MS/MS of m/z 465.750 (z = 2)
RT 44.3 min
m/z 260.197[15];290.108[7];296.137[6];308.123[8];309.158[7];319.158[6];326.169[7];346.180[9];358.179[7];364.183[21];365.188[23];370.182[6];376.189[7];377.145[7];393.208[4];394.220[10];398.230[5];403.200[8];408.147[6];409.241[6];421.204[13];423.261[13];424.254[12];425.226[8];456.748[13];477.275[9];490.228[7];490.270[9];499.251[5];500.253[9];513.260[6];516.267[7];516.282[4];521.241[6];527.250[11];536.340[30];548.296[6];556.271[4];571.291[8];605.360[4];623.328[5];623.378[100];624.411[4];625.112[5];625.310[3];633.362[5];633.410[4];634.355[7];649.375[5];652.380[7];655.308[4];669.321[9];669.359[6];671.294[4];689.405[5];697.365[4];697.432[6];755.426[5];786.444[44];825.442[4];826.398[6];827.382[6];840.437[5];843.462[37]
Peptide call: SGYSLYIK
Est. probability: 0.99
Other candidates: -
Bond coverage: 6 of 7
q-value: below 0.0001
Protein match: Outer membrane receptor proteins, mostly Fe transport (SAMN05444388_113112, A0A1M5UEQ7)
Residues: 679-686
Species: Flavobacterium johnsoniae
Observed mass: 929.485 Da
Order not fixed by the main ion series: I7-K8
Fragment matches: 260.20 is y2+, 308.12 is b3+, 377.15 is b4-H2O+, 423.26 is y3+, 456.75 is precursor-H2O++, 490.23 is b5-H2O+, 527.25 is YSLY internal, 536.34 is y4+, 605.36 is y5-H2O+, 623.38 is y5+, 671.29 is b6+, 786.44 is y6+, 825.44 is y7-H2O+, 843.46 is y7+

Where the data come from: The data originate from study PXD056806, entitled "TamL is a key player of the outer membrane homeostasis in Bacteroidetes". The sample analysed here came from Flavobacterium johnsoniae. The sample: medium: CYE medium. Protease: trypsin. Mass spectrometer used: timsTOF Pro.